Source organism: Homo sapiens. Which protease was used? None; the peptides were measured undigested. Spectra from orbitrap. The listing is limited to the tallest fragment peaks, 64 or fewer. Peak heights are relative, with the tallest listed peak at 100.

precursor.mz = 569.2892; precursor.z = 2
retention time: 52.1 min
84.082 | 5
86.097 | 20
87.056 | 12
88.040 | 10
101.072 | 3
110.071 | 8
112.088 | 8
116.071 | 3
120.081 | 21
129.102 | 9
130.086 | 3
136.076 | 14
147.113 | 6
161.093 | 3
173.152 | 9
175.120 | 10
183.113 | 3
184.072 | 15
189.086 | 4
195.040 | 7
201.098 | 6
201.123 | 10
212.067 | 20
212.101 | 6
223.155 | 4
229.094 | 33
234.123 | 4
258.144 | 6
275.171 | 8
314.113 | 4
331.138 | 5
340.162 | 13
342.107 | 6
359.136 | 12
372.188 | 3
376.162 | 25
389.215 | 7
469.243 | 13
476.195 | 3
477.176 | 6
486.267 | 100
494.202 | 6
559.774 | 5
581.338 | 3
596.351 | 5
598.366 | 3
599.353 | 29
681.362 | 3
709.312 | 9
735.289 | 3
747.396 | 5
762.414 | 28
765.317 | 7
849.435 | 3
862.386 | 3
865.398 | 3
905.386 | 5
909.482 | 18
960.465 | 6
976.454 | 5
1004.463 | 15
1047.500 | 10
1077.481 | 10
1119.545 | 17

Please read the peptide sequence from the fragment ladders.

The uncharged mass of the precursor at m/z 569.2892 (2+) is 1136.564 Da.

y ladder, read from the C-terminal end, beginning with water plus a proton (19.018):
y1 147.113: +128.095 = K
y2 275.171: +128.058 = Q
y3 389.215: +114.044 = N
y4 486.267: +97.052 = P
y5 599.353: +113.086 = L/I
y6 762.414: +163.061 = Y
y7 909.482: +147.068 = F
Difference between MH+ and the last y ion: 228.09 = a gap that fits M + P, or N + N (order open)

b-ion ladder, read starting at the N-terminus, from a single proton (1.007):
b2 229.094: +228.087 = a gap that fits M + P, or N + N (order open)
b3 376.162: +147.068 = F

Together the steps give {228.087}FYLPNQK, with each open stretch written as its mass. L = Leu or Ile.

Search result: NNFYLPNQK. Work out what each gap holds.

- NN: calculated 228.086, observed 228.087
The peptide's calculated mass is 1136.561 Da.

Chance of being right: 0.99
Assigned peaks:
y(1)	147.11
y(2)	275.17
y(3)	389.22
y(4)	486.27
y(5)	599.35
y(6)	762.41
y(7)	909.48
b(2)	229.09
b(3)	376.16
y(1)-H2O	129.10
y(1)-NH3	130.09
y(2)-NH3	258.14
y(3)-NH3	372.19
y(4)-NH3	469.24
b(2)-NH3	212.07
b(3)-NH3	359.14
a(1)	87.06
a(2)	201.10
int PN	212.10
int PNQ	340.16
imm(K-NH3)	84.08
imm(L/I)	86.10
imm(Q)	101.07
imm(F)	120.08
imm(Y)	136.08